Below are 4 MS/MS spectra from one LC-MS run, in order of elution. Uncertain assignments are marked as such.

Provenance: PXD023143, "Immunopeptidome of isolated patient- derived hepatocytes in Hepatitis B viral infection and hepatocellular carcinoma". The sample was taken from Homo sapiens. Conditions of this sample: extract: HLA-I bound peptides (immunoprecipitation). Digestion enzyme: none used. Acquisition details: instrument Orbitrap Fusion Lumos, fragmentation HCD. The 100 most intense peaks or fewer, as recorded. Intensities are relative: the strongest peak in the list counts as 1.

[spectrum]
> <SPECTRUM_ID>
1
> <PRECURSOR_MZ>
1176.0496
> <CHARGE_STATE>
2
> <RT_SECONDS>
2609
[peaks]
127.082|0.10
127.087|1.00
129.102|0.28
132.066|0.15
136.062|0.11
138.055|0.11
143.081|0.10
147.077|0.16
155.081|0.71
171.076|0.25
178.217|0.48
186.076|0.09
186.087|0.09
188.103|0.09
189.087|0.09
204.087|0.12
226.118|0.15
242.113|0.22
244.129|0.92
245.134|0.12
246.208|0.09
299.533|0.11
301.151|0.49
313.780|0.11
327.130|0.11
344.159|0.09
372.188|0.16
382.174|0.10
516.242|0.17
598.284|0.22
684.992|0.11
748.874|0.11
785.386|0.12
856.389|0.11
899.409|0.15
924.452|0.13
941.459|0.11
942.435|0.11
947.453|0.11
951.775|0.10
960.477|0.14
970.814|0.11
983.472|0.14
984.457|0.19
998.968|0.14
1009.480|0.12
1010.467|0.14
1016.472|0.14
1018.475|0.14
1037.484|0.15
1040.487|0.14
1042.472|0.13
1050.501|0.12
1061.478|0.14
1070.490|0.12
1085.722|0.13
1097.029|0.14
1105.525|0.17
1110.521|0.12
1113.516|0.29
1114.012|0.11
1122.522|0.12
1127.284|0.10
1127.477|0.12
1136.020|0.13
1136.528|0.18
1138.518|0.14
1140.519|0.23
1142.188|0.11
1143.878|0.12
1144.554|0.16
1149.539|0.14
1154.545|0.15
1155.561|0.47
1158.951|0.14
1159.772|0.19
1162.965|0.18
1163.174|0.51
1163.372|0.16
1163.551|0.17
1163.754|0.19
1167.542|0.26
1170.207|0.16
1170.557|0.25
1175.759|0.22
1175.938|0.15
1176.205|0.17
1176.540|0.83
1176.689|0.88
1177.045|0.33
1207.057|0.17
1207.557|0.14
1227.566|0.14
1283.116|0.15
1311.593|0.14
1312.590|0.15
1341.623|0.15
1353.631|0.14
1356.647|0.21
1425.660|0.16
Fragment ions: -
Match: no reliable match

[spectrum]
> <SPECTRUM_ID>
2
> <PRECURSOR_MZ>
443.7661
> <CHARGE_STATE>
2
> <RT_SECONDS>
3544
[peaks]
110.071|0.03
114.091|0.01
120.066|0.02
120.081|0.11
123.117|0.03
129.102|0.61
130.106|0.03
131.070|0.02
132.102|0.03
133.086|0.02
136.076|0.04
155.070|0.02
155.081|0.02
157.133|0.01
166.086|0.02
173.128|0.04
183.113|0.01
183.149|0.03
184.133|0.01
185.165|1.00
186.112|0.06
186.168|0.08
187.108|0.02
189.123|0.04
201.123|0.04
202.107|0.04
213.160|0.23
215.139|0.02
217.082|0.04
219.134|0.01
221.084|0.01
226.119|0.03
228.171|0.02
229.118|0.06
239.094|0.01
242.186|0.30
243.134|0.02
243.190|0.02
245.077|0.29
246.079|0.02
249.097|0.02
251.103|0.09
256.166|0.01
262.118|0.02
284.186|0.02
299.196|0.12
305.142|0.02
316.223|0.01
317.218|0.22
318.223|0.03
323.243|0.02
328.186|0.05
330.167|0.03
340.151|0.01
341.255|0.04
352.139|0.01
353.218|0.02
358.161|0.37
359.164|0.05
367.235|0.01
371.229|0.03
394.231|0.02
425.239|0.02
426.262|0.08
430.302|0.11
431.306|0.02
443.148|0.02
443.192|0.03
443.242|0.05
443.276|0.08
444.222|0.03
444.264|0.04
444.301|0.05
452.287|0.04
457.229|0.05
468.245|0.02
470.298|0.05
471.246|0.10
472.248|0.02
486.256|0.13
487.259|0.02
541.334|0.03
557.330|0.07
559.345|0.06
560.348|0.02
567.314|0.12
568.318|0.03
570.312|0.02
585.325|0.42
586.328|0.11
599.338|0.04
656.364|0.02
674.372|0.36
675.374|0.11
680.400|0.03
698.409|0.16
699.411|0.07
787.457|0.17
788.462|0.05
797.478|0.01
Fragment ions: 189.123 y2, 317.218 y3, 430.302 y4, 559.345 y5, 674.372 y6, 787.457 y7, 394.231 y7^2+, 213.160 b2, 328.186 b3, 457.229 b4, 570.312 b5, 698.409 b6, 797.478 b7, 541.334 y5-H2O, 656.364 y6-H2O, 680.400 b6-H2O, 185.165 a2, 340.151 int(LDE-H2O), 341.255 int(LKV), 353.218 int(ELK-H2O), 358.161 int(LDE), 371.229 int(ELK), 470.298 int(ELKV), 471.246 int(LDEL), 486.256 int(DELK), 186.168 a2 13C, 318.223 y3 13C, 359.164 int(LDE) 13C, 431.306 y4 13C, 472.248 int(LDEL) 13C, 487.259 int(DELK) 13C, 560.348 y5 13C, 675.374 y6 13C, 699.411 b6 13C, 788.462 y7 13C
Match: VLDELKVA
Probability correct: 98%

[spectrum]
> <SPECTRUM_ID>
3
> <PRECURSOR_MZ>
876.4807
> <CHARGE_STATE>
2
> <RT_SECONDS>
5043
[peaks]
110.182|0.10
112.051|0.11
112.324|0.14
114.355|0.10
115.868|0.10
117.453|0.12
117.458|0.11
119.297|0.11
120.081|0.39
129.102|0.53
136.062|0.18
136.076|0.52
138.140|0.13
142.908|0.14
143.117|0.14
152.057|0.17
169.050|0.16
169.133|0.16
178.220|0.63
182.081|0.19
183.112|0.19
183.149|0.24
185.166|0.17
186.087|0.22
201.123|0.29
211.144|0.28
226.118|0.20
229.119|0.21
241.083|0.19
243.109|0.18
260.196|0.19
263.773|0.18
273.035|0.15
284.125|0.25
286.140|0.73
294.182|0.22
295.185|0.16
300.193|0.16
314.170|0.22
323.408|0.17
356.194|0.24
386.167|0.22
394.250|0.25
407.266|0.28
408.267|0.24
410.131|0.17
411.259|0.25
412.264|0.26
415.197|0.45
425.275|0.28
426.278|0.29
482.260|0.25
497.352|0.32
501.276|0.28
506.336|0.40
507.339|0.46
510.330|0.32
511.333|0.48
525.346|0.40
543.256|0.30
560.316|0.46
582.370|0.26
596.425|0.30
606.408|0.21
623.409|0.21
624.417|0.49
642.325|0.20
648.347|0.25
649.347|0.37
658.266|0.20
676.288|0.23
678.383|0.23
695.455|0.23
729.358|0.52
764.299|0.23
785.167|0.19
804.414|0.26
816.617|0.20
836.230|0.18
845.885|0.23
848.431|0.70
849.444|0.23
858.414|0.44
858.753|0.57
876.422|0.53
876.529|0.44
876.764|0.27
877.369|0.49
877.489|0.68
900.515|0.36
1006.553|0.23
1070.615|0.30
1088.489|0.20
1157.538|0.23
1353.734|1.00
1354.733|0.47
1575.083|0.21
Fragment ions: -
Match: not identified

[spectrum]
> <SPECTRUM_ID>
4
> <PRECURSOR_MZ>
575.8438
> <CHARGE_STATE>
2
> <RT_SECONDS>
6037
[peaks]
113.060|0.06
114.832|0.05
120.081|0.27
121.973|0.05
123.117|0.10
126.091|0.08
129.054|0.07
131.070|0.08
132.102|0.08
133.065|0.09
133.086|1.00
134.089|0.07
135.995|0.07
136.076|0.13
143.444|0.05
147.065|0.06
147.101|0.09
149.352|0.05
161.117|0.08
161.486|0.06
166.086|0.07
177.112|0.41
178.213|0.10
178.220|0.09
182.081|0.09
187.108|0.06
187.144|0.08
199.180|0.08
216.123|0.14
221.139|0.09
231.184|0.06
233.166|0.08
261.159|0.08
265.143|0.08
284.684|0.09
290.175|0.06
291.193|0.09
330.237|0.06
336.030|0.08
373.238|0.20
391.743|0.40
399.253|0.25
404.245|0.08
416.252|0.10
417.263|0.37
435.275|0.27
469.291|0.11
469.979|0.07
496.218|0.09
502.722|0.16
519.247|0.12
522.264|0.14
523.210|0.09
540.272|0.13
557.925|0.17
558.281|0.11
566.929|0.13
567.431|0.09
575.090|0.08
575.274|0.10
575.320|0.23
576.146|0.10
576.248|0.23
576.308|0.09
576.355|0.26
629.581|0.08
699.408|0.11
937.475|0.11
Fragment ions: -
Match: unknown